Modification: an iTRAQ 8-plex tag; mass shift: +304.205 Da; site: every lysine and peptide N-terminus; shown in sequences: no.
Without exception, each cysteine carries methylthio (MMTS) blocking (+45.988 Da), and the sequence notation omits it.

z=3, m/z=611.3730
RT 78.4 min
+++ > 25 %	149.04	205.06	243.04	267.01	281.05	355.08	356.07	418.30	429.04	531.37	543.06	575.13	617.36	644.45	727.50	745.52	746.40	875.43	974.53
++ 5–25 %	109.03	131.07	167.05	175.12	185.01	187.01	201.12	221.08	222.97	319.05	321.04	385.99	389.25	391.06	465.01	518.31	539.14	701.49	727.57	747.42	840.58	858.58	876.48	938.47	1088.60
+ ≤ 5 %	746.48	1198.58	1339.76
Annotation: y1+ at 175.12, y3+ at 389.25, y5+ at 617.36, y6+ at 746.40, y8+ at 974.53, b1+ at 418.30, b2+ at 531.37, b3+ at 644.45, b4+ at 745.52, b4-H2O+ at 727.50, b5-H2O+ at 840.58
Proposed peptide: ILITIVEEVETLR (secure)
Modifications: only the fixed ones | Chemical formula: C76[13C]7H146N19[15N]O25 | Intensity explained: 35% | Protein's organism: Homo sapiens | Observed mass: 1831.097 Da | Order not shown by the fragments: V6-E7, V9-E10, T11-L12

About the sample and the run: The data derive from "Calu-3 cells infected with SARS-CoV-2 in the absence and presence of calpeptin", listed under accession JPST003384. Sample source (organism): Homo sapiens. The sample: strain: Calu-3; material: cells. Digestion enzyme: trypsin. Instrument = TripleTOF 5600.